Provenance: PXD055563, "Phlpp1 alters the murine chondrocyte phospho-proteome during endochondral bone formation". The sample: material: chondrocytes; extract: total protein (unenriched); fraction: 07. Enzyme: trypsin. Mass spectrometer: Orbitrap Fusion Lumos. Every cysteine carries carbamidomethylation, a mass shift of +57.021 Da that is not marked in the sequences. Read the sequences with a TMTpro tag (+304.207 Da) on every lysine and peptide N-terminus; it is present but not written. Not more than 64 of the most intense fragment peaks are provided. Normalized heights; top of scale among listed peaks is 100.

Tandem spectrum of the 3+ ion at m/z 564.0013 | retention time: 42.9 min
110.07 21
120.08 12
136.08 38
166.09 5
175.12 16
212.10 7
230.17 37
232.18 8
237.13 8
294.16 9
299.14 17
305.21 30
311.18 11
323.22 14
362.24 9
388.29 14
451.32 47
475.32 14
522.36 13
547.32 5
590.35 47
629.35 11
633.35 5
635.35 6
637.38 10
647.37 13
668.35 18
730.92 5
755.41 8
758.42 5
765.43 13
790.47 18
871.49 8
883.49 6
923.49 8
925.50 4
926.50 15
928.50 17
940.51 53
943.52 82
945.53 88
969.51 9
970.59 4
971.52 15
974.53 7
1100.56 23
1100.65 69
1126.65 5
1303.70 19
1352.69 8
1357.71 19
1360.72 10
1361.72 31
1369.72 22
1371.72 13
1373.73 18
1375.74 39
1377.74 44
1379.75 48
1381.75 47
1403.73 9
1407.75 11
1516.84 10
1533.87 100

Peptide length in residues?
Residues: 10.

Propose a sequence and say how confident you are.
GLDGPRPNQK
Estimated probability: 99%

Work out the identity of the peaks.
1100.65 -> y7, 590.35 -> b3, 451.32 -> y1, 305.21 -> cleaved tag, 790.47 -> y4, 475.32 -> b2, 647.37 -> b4, 362.24 -> b1, 883.49 -> b6-NH3